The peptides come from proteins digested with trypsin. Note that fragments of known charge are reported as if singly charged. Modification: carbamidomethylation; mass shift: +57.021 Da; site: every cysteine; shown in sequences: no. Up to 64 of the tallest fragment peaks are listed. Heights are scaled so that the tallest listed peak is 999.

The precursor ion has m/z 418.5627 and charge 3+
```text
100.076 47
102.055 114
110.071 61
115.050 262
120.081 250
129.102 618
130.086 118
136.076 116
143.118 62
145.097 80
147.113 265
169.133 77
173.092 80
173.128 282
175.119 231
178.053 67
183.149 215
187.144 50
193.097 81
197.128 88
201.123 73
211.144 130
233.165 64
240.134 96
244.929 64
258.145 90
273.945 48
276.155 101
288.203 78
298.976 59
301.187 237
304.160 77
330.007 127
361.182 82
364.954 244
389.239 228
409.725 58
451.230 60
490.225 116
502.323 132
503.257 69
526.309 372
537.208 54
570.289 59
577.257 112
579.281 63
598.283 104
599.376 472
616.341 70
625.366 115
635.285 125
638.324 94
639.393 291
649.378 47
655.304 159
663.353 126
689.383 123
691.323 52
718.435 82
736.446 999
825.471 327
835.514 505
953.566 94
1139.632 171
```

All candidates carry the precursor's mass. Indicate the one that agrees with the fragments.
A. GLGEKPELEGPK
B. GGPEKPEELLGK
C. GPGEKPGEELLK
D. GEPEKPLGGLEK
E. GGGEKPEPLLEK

E: GGGEKPEPLLEK.

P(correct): 0.99
Marked peaks:
* 129.102 = y1-18
* 599.376 = y5
* 825.471 = y7
* 147.113 = y1
* 115.050 = b2
* 389.239 = y3
* 1139.632 = y10
* 655.304 = b7
* 502.323 = y4
* 130.086 = y1-17
* 102.055 = imm. E
* 276.155 = y2
* 953.566 = y8
* 258.145 = y2-18